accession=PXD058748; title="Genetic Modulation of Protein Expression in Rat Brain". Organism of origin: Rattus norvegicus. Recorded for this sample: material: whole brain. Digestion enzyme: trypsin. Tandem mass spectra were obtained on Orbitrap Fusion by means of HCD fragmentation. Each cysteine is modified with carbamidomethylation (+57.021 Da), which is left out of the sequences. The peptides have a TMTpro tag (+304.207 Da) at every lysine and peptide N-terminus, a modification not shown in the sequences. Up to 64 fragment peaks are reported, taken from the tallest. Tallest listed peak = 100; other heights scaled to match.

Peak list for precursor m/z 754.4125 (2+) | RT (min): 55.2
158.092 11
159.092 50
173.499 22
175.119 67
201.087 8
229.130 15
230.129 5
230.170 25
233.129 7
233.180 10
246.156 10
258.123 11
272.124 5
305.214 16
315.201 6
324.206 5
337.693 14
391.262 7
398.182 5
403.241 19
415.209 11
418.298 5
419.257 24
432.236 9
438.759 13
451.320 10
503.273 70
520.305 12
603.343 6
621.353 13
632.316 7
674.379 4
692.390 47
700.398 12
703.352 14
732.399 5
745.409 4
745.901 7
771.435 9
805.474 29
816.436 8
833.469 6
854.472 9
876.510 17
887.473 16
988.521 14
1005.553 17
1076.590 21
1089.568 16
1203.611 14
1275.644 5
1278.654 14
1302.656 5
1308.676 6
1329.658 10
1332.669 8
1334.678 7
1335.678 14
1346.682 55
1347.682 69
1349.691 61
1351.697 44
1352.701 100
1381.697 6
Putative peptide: NTTAIAEAWAR
Est. probability: 0.99
Formula: C60[13C]7H107N17[15N]2O20; Calculated monoisotopic mass: 1506.8115 Da; Error: -0.7 ppm; Backbone bonds with an ion: 10 of 10; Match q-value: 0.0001; Observed mass: 1506.810 Da; Order not shown by the fragments: none
Interpreted peaks:
m/z 175.119: y1
m/z 246.156: y2
m/z 432.236: y3
m/z 503.273: y4
m/z 632.316: y5
m/z 703.352: y6
m/z 816.436: y7
m/z 887.473: y8
m/z 988.521: y9
m/z 1089.568: y10
m/z 419.257: b1
m/z 520.305: b2
m/z 621.353: b3
m/z 692.390: b4
m/z 805.474: b5
m/z 876.510: b6
m/z 1005.553: b7
m/z 1076.590: b8
m/z 158.092: y1-17
m/z 229.130: y2-17
m/z 415.209: y3-17
m/z 603.343: b3-18
m/z 674.379: b4-18
m/z 391.262: a1
m/z 745.409: precursor-18^2
m/z 745.901: precursor-17^2
m/z 201.087: AE internal
m/z 230.129: AW-28 internal
m/z 258.123: AW internal
m/z 272.124: AEA internal
m/z 159.092: imm. W
m/z 305.214: intact tag